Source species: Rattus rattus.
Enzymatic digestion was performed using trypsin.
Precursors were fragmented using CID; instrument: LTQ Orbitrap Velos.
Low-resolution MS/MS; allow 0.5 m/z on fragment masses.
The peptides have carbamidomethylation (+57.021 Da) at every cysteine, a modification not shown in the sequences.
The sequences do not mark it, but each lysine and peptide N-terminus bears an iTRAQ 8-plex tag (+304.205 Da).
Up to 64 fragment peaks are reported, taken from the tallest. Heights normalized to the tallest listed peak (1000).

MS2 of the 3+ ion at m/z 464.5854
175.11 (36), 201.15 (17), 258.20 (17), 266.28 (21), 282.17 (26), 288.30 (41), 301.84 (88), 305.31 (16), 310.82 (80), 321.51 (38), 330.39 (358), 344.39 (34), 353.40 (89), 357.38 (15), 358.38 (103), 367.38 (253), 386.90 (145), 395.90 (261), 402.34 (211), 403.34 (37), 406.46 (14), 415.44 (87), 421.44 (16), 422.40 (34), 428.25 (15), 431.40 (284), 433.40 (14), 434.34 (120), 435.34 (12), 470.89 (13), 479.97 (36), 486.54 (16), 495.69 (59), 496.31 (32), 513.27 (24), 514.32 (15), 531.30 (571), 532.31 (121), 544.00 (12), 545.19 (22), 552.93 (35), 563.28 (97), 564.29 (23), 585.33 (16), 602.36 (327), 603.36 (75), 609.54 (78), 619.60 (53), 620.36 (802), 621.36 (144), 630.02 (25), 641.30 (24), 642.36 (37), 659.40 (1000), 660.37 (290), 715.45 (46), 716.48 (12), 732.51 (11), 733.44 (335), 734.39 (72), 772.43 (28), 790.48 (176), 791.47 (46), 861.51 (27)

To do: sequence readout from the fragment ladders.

Precursor (3+) at m/z 464.5854: neutral mass 1390.734 Da.

y series, read from the C-terminus, starting from water plus a proton (19.018):
y1 175.11: +156.09 = R
y2 288.30: +113.19 = L/I
y3 402.34: +114.04 = N
y4 531.30: +128.96 = E
y5 602.36: +71.06 = A
y6 659.40: +57.04 = G
How far from the last y ion to MH+? 732.34 = a gap, not read here

With a proton (1.007) as the starting point, the b ladder from the N-terminus reads:
b1 434.34: +433.33 = E with the terminal +304.21
b2 563.28: +128.94 = E
b3 620.36: +57.08 = G
b4 733.44: +113.08 = L/I
b5 790.48: +57.04 = G
b6 861.51: +71.03 = A

The matched peptide is EEGLGAENLR, calculated mass 1390.736 Da. Note that the steps do not separate L from I.

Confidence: 99%
Assignments:
175.11 → y1 +R
288.30 → y2 +L
402.34 → y3 +N
531.30 → y4 +E
266.28 → y4^2
602.36 → y5 +A
301.84 → y5^2
659.40 → y6 +G
330.39 → y6^2
415.44 → y8^2 +GL
479.97 → y9^2 +E
434.34 → b1 +E
563.28 → b2 +E
620.36 → b3 +G
733.44 → b4 +L
367.38 → b4^2
790.48 → b5 +G
395.90 → b5^2
861.51 → b6 +A
431.40 → b6^2
552.93 → b8^2 +EN
609.54 → b9^2 +L
513.27 → y4-18
642.36 → y6-17
715.45 → b4-18
422.40 → b6-18^2
386.90 → y7^2 or b5-18^2
403.34 → y3 isotope
435.34 → b1 isotope
532.31 → y4 isotope
564.29 → b2 isotope
603.36 → y5 isotope
621.36 → b3 isotope
660.37 → y6 isotope
716.48 → b4-18 isotope
734.39 → b4 isotope
791.47 → b5 isotope